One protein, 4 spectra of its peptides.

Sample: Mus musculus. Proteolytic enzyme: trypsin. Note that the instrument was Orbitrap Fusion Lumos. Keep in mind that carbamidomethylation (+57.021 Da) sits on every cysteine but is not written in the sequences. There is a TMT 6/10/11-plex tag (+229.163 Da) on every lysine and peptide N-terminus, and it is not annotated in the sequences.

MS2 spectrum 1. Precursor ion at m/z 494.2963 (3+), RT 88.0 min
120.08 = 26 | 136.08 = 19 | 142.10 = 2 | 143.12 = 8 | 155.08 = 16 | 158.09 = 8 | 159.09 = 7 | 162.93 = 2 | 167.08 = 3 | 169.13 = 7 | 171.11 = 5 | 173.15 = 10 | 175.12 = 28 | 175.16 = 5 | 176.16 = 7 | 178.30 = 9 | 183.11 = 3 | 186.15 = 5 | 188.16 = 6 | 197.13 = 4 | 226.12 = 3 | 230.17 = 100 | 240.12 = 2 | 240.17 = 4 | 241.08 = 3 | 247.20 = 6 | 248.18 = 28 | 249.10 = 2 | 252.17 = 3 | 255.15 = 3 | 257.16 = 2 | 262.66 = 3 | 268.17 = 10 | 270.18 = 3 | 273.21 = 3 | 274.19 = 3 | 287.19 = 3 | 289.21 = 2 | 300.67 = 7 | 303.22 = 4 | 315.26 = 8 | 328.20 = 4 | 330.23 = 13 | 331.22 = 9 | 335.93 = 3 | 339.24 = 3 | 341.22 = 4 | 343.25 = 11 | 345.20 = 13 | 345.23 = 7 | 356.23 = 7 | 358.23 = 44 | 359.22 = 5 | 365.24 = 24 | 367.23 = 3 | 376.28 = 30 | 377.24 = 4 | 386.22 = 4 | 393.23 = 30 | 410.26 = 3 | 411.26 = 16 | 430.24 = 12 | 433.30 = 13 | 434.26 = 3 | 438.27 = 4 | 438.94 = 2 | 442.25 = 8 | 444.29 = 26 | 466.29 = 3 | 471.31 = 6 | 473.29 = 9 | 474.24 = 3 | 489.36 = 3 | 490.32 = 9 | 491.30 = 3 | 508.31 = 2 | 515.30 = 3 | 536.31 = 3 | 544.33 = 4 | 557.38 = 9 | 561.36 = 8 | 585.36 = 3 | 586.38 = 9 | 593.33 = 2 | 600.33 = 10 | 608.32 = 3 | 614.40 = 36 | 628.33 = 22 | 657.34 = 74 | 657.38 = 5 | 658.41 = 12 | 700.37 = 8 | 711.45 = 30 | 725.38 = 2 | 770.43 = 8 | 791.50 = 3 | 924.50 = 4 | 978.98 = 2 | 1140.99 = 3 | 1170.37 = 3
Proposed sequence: QPSDLPGIVAVR (99%)
Peak labels:
* 230.17 = intact tag
* 657.34 = b4+
* 358.23 = b1+
* 614.40 = y6+
* 711.45 = y7+
* 175.12 = y1+
* 444.29 = y4+
* 330.23 = a1+
* 268.17 = internal LPG
* 557.38 = y5+
* 158.09 = y1-NH3+
* 770.43 = b5+
* 356.23 = y7++
* 345.23 = y3+
* 438.27 = internal PGIVA
* 328.20 = y3-NH3+
* 341.22 = internal GIVA
* 924.50 = b7+
* 367.23 = internal PGIV
* 270.18 = internal GIV
* 274.19 = y2+
* 257.16 = y2-NH3+

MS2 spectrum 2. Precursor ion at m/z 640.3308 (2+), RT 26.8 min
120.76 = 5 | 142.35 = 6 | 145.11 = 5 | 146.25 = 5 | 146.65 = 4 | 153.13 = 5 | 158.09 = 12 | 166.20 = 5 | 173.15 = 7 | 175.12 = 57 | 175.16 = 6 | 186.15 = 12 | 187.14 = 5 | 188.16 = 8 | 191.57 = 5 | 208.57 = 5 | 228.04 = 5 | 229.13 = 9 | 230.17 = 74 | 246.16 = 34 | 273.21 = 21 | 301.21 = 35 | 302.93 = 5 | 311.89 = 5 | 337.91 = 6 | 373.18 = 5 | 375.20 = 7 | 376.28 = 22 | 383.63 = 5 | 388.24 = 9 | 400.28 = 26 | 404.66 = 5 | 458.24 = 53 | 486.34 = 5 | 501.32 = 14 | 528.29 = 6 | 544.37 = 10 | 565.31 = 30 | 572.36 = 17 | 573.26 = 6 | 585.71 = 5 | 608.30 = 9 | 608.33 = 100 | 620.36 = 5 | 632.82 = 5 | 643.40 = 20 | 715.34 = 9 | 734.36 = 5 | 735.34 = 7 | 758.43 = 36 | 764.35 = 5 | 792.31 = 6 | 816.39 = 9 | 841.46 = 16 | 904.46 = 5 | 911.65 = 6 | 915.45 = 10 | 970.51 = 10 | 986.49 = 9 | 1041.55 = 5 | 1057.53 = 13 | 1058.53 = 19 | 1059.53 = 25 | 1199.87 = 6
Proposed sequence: AVTAADM[Oxidation]EAR (99%)
Peak labels:
* 608.33 = prec-CH4SO++
* 230.17 = intact tag
* 175.12 = y1+
* 458.24 = y4-CH4SO+
* 758.43 = b6+
* 301.21 = b1+
* 246.16 = y2+
* 400.28 = b2+
* 273.21 = a1+
* 643.40 = b5+
* 572.36 = b4+
* 841.46 = b7-CH4SO+
* 501.32 = b3+
* 158.09 = y1-NH3+
* 544.37 = a4+
* 915.45 = y9-CH4SO+
* 970.51 = b8-CH4SO+
* 816.39 = y8-CH4SO+
* 715.34 = y7-CH4SO+
* 229.13 = y2-NH3+
* 375.20 = y3+
* 573.26 = y5-CH4SO+
* 1041.55 = b9-CH4SO+

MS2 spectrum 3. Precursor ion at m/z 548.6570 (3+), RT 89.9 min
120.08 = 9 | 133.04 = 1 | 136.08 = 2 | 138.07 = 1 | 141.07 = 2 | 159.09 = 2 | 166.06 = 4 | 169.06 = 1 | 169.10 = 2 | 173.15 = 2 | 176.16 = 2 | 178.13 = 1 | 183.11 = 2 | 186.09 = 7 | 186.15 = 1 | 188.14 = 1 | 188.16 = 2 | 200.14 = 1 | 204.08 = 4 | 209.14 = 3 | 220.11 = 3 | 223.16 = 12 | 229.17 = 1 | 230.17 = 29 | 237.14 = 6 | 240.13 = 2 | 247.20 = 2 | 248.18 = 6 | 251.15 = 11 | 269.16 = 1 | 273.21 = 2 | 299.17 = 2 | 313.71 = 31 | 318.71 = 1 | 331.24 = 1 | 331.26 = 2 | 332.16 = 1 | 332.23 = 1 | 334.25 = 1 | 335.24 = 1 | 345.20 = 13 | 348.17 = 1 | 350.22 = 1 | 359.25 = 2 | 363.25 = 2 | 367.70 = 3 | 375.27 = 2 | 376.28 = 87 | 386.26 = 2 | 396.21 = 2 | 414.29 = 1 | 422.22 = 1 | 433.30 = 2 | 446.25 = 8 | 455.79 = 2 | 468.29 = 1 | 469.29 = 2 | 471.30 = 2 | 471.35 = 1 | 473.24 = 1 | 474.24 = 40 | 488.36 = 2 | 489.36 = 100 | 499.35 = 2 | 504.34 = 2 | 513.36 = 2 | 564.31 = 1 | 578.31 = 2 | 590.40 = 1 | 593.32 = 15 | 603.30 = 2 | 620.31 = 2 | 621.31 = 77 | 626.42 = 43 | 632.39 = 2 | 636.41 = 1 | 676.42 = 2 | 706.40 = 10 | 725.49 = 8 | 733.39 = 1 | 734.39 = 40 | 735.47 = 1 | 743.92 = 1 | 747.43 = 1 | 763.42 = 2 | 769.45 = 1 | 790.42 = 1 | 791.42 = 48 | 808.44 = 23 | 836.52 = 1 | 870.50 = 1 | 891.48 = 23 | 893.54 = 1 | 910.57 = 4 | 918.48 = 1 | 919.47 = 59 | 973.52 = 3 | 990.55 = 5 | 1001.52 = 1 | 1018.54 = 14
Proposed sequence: DEFLGQVHLK (99%)
Peak labels:
* 489.36 = y2+
* 376.28 = y1+
* 621.31 = b3+
* 919.47 = b6+
* 791.42 = b5+
* 626.42 = y3+
* 734.39 = b4+
* 474.24 = b2+
* 313.71 = y3++
* 230.17 = intact tag
* 891.48 = a6+
* 593.32 = a3+
* 1018.54 = b7+
* 345.20 = b1+
* 223.16 = internal HL-CO
* 251.15 = internal HL
* 706.40 = a4+
* 120.08 = Imm-F
* 446.25 = a2+
* 725.49 = y4+
* 186.09 = internal GQ
* 237.14 = internal VH
* 990.55 = a7+
* 910.57 = y6+
* 209.14 = internal VH-CO
* 603.30 = b3-H2O+
* 578.31 = b8++
* 359.25 = y1-NH3+
* 455.79 = y6++
* 363.25 = y4++
* 299.17 = internal LGQ
* 763.42 = a5+
* 350.22 = internal VHL
* 1001.52 = b7-NH3+
* 471.35 = y2-H2O+
* 422.22 = internal GQVH
* 836.52 = y5-NH3+
* 893.54 = y6-NH3+

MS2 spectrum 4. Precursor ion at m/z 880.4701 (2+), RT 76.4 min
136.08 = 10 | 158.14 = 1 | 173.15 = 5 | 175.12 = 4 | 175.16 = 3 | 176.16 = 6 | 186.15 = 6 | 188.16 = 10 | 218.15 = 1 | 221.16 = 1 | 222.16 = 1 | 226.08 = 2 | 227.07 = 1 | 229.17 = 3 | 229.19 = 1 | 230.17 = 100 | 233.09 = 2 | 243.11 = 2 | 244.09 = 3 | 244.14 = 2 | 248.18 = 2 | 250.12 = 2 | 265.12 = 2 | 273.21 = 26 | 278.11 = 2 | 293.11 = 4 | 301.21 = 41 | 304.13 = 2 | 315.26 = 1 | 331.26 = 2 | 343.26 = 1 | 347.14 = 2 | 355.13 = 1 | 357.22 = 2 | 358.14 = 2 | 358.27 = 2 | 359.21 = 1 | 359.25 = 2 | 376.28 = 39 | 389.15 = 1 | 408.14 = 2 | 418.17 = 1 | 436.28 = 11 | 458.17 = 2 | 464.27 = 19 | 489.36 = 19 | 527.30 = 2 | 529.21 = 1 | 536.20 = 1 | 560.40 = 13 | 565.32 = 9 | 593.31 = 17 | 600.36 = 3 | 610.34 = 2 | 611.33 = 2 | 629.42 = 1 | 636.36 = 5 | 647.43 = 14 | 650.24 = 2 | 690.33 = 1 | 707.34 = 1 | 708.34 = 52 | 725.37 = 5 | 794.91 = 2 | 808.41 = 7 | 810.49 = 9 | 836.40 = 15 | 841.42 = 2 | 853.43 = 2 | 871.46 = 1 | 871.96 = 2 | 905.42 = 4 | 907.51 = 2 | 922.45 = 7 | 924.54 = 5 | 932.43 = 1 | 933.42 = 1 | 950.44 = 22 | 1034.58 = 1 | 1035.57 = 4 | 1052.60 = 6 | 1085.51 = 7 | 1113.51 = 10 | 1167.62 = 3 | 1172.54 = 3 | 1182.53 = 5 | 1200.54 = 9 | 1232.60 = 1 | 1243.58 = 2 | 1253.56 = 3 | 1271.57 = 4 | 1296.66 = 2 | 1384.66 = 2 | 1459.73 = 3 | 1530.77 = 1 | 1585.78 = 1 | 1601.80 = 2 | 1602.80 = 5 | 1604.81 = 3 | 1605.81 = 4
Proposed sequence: AYEDQNYSALK (99%)
Peak labels:
* 230.17 = intact tag
* 708.34 = b4+
* 301.21 = b1+
* 376.28 = y1+
* 273.21 = a1+
* 950.44 = b6+
* 464.27 = b2+
* 489.36 = y2+
* 593.31 = b3+
* 836.40 = b5+
* 647.43 = y4+
* 560.40 = y3+
* 436.28 = a2+
* 136.08 = Imm-Y
* 1113.51 = b7+
* 1200.54 = b8+
* 810.49 = y5+
* 565.32 = a3+
* 922.45 = a6+
* 1085.51 = a7+
* 808.41 = a5+
* 1052.60 = y7+
* 924.54 = y6+
* 1182.53 = b8-H2O+
* 1035.57 = y7-NH3+
* 1271.57 = b9+
* 293.11 = internal YE
* 244.09 = internal DQ
* 1172.54 = a8+
* 1167.62 = y8+
* 1253.56 = b9-H2O+
* 1459.73 = y10+
* 408.14 = internal YED
* 358.14 = internal DQN
* 278.11 = internal NY
* 1243.58 = a9+
* 250.12 = internal NY-CO
* 243.11 = internal QN
* 265.12 = internal YE-CO
* 358.27 = y1-H2O+
* 1296.66 = y9+
* 907.51 = y6-NH3+
* 1384.66 = b10+
* 871.96 = prec-NH3++
* 359.25 = y1-NH3+
* 933.42 = b6-NH3+
* 871.46 = prec-H2O++
* 629.42 = y4-H2O+
* 690.33 = b4-H2O+
* 932.43 = b6-H2O+
* 536.20 = internal YEDQ
* 1034.58 = y7-H2O+

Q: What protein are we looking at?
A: Calpain-5 (Capn5, O08688).

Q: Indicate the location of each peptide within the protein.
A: AYEDQNYSALK (7-17), AVTAADMEAR (234-243), DEFLGQVHLK (589-598), QPSDLPGIVAVR (619-630).

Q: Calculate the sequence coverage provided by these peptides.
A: The covered part amounts to 43 of 640 residues (7%).